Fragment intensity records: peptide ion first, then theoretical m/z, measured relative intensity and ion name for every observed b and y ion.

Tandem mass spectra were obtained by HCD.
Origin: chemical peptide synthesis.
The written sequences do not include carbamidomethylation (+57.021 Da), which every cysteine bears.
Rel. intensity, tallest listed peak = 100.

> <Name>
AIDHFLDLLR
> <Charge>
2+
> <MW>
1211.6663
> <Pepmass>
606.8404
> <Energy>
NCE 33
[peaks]
175.119 = 37 y1
185.128 = 18 b2
288.203 = 7 y2
300.155 = 7 b3
401.287 = 62 y3
406.701 = 1 b7++
437.214 = 29 b4
457.266 = 90 y7++
463.243 = 1 b8++
514.780 = 71 y8++
516.314 = 28 y4
519.785 = 1 b9++
571.322 = 15 y9++
584.283 = 16 b5
629.398 = 73 y5
697.367 = 4 b6
776.466 = 100 y6
812.394 = 12 b7
913.525 = 26 y7
925.478 = 6 b8
1028.552 = 39 y8
1038.562 = 2 b9
1141.636 = 1 y9

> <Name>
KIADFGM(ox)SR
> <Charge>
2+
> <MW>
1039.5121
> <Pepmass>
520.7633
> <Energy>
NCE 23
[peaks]
175.119 = 2 y1
242.186 = 21 b2
262.151 = 5 y2
313.223 = 7 b3
428.250 = 30 b4
456.716 = 5 y8++
466.208 = 12 y4
575.319 = 5 b5
613.276 = 41 y5
728.303 = 21 y6
799.340 = 100 y7
912.424 = 51 y8

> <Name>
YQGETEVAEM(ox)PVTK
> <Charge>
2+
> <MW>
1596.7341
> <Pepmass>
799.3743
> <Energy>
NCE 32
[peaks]
147.113 = 28 y1
248.160 = 26 y2
292.129 = 100 b2
349.151 = 26 b3
444.282 = 70 y4
478.193 = 13 b4
591.317 = 23 y5
717.843 = 9 y13++
720.360 = 23 y6
791.397 = 64 y7
890.465 = 46 y8
1019.508 = 24 y9
1120.555 = 42 y10
1249.598 = 13 y11
1306.620 = 83 y12

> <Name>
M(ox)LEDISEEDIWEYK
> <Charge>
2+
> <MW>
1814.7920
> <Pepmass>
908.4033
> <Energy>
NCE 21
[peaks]
147.113 = 9 y1
261.127 = 55 b2
310.176 = 26 y2
390.169 = 39 b3
439.219 = 22 y3
505.196 = 52 b4
618.280 = 53 b5
625.298 = 37 y4
705.312 = 10 b6
738.382 = 9 y5
778.344 = 2 y12++
834.355 = 5 b7
834.886 = 1 y13++
853.409 = 13 y6
963.398 = 5 b8
982.452 = 17 y7
1078.424 = 7 b9
1111.494 = 21 y8
1191.509 = 12 b10
1198.526 = 100 y9
1311.610 = 16 y10
1377.588 = 5 b11
1426.637 = 29 y11
1506.630 = 5 b12
1555.680 = 28 y12
1668.764 = 2 y13

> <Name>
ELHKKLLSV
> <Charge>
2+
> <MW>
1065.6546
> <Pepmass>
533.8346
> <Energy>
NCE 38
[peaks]
118.086 = 25 y1
205.118 = 100 y2
243.134 = 5 b2
318.202 = 5 y3
375.237 = 4 b6++
380.193 = 38 b3
412.771 = 58 y7++
431.286 = 2 y4
431.779 = 5 b7++
469.313 = 4 y8++
475.295 = 18 b8++
508.288 = 15 b4
559.381 = 22 y5
636.383 = 10 b5
687.476 = 31 y6
749.467 = 19 b6
824.535 = 14 y7
862.551 = 12 b7
949.583 = 3 b8

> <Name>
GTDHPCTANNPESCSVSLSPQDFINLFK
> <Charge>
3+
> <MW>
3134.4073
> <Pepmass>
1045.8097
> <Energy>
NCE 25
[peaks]
147.113 = 5 y1
294.181 = 13 y2
407.265 = 6 y3
411.162 = 2 b4
521.308 = 14 y4
534.712 = 3 b10++
561.303 = 22 y9++
583.238 = 2 b11++
604.819 = 11 y10++
634.392 = 4 y5
647.759 = 8 b12++
691.276 = 9 b13++
704.877 = 1 y12++
769.293 = 7 b7
771.291 = 4 b14++
781.461 = 5 y6
814.807 = 9 b15++
840.331 = 4 b8
864.341 = 23 b16++
896.488 = 5 y7
907.857 = 18 b17++
954.373 = 8 b9
964.399 = 18 b18++
1007.915 = 30 b19++
1024.546 = 4 y8
1034.506 = 13 y18++
1068.416 = 26 b10
1121.599 = 100 y9
1208.631 = 81 y10
1251.518 = 1 b23++
1294.512 = 9 b12
1308.060 = 2 b24++
1321.715 = 18 y11
1381.544 = 4 b13
1408.747 = 48 y12
1421.624 = 3 b26++
1507.816 = 5 y13
1541.574 = 2 b14
1594.848 = 2 y14
1727.675 = 1 b16